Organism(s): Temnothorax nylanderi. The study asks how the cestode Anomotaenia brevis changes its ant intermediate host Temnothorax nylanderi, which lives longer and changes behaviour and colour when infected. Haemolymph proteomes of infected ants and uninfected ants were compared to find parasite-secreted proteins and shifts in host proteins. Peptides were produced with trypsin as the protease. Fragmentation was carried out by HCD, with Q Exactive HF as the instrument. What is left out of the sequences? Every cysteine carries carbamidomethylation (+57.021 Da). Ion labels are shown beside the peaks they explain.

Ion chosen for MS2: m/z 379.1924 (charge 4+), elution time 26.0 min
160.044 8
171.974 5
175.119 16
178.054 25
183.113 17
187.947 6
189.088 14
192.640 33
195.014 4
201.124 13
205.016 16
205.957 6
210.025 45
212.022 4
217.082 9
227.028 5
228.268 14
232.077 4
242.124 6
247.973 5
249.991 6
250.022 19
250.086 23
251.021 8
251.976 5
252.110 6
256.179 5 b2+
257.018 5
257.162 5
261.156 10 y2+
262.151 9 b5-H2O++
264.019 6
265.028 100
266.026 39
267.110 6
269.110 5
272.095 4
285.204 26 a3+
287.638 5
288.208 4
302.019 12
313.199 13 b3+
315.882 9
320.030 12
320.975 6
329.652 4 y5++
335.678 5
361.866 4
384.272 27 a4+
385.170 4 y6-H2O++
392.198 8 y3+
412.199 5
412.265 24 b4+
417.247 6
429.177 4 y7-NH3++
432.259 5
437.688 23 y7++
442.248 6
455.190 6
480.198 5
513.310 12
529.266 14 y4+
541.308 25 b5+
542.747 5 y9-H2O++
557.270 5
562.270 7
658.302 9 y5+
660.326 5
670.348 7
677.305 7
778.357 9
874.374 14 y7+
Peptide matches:
1) VRGVEVSEEHMNK [0.99]
Molecular formula: C62H104N20O22S; Precursor error: +3.3 ppm; Matched intensity: 26%; Backbone bonds with an ion: 9 of 12; Precursor neutral mass: 1512.740 Da; Residues the ladder does not order: V1-R2, S7-E8, N12-K13